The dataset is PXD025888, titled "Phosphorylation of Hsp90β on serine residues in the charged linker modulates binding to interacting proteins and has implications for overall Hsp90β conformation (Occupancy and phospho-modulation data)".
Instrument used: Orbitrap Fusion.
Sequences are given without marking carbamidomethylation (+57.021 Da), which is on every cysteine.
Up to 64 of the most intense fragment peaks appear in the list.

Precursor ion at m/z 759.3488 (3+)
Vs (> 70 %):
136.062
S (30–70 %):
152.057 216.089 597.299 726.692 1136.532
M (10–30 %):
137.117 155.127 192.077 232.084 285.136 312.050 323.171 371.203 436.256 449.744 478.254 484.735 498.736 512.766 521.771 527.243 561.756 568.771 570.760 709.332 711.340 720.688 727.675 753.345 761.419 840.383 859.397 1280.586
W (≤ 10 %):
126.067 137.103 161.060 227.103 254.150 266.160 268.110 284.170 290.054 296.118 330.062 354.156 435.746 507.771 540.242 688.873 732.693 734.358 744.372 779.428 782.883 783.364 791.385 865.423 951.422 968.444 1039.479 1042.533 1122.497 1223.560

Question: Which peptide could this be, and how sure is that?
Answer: R[Label:13C(6)15N(4)]SS[Phospho]LPLDHGSPAQENPESEK[Label:13C(6)15N(2)] 0.85; or R[Label:13C(6)15N(4)]S[Phospho]SLPLDHGSPAQENPESEK[Label:13C(6)15N(2)] 0.15

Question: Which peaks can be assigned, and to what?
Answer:
726.692 precursor-H3PO4^3+
1136.532 y10
597.299 y5
761.419 b7-H3PO4
436.256 b4-H3PO4
859.397 b7
521.771 b10-H3PO4^2+
371.203 y3
840.383 y7
1280.586 y12
478.254 b9-H3PO4^2+
561.756 b10-H2O^2+
711.340 y6
137.117 y1-H2O
568.771 y10^2+
155.127 y1
753.345 precursor-H2O^3+
570.760 b10^2+
527.243 b9^2+
449.744 b8-H3PO4^2+
709.332 y13^2+
498.736 b8^2+
323.171 b3-H3PO4
254.150 b2
1223.560 y11
1039.479 y9
968.444 y8
266.160 y2-H2O
791.385 b15-H3PO4^2+
284.170 y2
783.364 b14^2+
744.372 b6
1042.533 b10-H3PO4
951.422 y8-NH3
540.242 internal-PAQEN
1122.497 b10-H2O
734.358 b14-H3PO4^2+
227.103 internal-PE

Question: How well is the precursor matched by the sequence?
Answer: Compared with the calculated m/z (759.3485), the error amounts to +0.4 ppm.

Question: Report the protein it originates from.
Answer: DENN domain-containing protein 4C (DENND4C, Q5VZ89), residues 1276 to 1295.

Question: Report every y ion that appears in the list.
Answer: y1, y2, y3, y5, y6, y7, y8, y9, y10, y11, y12 and y13.

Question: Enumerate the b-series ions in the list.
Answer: b2, b6, b7, b8, b9, b10 and b14.